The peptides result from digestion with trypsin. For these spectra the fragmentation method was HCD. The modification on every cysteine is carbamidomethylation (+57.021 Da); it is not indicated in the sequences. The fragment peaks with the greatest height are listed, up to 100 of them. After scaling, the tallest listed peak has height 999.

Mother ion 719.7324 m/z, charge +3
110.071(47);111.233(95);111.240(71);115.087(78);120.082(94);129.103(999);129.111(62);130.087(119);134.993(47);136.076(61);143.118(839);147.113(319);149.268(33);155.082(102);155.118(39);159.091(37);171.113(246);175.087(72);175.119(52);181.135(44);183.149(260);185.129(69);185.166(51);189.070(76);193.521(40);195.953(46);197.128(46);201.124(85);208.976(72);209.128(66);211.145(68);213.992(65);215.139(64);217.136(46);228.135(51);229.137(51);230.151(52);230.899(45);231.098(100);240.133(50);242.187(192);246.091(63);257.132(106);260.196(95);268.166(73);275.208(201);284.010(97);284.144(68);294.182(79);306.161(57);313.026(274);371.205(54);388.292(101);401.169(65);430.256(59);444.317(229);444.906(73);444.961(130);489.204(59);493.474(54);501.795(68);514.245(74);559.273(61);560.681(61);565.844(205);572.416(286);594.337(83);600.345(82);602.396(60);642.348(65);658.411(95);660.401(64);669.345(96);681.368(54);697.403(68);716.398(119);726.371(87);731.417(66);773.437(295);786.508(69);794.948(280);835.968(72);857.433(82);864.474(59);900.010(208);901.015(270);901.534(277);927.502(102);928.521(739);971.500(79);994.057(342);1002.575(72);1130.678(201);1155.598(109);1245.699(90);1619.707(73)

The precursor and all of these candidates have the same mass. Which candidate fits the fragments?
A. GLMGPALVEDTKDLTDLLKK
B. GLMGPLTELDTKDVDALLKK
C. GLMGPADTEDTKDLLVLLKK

Option B: GLMGPLTELDTKDVDALLKK.

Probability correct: 99%
Peak annotations: 129.10 y1-H2O | 143.12 a2 | 928.52 y17 2+ | 147.11 y1 | 572.42 y5 | 794.95 y14 2+ | 901.53 y8 | 171.11 b2 | 900.01 y16 2+ | 565.84 y10 2+ | 1130.68 y10 | 275.21 y2 | 130.09 y1-NH3 | 388.29 y3 | 669.35 internal-PLTELD | 1245.70 y11 | 268.17 internal-GPL | 786.51 y7 | 284.14 b3-H2O | 401.17 internal-DVDA